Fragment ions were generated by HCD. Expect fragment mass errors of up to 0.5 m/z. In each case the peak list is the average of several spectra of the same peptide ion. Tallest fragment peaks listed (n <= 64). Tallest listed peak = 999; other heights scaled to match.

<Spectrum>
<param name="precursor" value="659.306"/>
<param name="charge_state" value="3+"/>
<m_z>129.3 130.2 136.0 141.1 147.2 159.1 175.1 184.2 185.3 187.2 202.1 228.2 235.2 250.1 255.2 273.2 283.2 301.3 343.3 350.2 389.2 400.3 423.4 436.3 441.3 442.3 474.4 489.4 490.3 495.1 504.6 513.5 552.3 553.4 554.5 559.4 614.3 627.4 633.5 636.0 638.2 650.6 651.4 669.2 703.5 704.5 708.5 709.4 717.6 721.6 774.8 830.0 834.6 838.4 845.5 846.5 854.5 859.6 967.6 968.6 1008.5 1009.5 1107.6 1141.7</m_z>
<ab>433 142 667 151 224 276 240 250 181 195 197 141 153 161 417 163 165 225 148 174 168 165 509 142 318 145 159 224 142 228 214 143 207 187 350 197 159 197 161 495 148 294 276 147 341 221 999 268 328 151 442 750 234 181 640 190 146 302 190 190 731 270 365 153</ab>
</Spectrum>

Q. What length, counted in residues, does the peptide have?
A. The peptide has 18 residues.

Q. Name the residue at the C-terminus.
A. R, that is, arginine.

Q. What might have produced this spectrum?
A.
1. GGSVQNYYVYHGGTNFGR [99%]

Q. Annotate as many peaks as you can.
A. 136.0 = Imm-Y | 175.1 = y1 | 184.2 = b3-H2O | 202.1 = b3 | 273.2 = a4 | 283.2 = b4-H2O | 301.3 = b4 | 423.4 = y8++ | 554.5 = y10++ | 636.0 = y11++ | 651.4 = y6 | 708.5 = y7 | 709.4 = y7 isotope | 717.6 = y12++ | 774.8 = y13++ | 838.4 = y14++ | 845.5 = y8 | 846.5 = y8 isotope | 968.6 = b9 | 1008.5 = y9 | 1009.5 = y9 isotope | 1107.6 = y10

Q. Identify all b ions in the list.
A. b3, b4 and b9.

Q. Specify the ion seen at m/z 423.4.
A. Ion: y8++. m/z: 423.4. Corresponds to the last 8 residues (HGGTNFGR), charge 2+.